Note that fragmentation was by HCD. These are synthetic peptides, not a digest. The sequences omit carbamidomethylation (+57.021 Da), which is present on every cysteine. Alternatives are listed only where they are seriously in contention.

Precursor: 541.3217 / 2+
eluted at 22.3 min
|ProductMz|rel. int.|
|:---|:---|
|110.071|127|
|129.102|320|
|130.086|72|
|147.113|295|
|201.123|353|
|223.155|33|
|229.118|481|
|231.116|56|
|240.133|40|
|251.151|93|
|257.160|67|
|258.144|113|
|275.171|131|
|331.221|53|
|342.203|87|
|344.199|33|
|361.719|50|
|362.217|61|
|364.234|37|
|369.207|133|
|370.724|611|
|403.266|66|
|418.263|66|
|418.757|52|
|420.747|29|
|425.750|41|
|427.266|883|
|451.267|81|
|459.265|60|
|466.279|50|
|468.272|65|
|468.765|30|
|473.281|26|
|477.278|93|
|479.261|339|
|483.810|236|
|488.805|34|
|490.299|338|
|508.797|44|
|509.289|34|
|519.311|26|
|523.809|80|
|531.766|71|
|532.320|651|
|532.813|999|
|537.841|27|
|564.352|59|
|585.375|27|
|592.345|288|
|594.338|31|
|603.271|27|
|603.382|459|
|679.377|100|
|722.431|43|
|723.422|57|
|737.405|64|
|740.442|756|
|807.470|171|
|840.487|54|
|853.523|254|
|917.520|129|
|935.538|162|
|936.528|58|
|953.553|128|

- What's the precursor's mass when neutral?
  1080.629 Da [(m/z − 1.00728) × 2].

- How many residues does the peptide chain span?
  Peptide length = 9 residues.

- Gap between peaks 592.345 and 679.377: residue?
  The two peaks differ by 87.032; this matches serine (S), residue mass 87.032.

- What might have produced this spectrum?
  DIIHLSKQK
P(correct): 99%

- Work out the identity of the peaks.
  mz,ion
532.813,precursor-NH3++
427.266,y7++
740.442,y6
532.320,precursor-H2O++
370.724,y6++
229.118,b2
603.382,y5
201.123,a2
479.261,b4
490.299,y4
129.102,y1-H2O
147.113,y1
592.345,b5
853.523,y7
483.810,y8++
807.470,b7
935.538,b8
275.171,y2
917.520,b8-H2O
110.071,Imm-H
258.144,y2-NH3
679.377,b6
251.151,internal IH
342.203,b3
451.267,a4
130.086,y1-NH3
257.160,y2-H2O
418.263,y7-H2O++
403.266,y3
468.272,b8++
459.265,b8-H2O++
564.352,a5
418.757,y7-NH3++
361.719,y6-H2O++
466.279,internal HLSK
722.431,y6-H2O
240.133,b4++
364.234,internal IIH
223.155,internal IH-CO
585.375,y5-H2O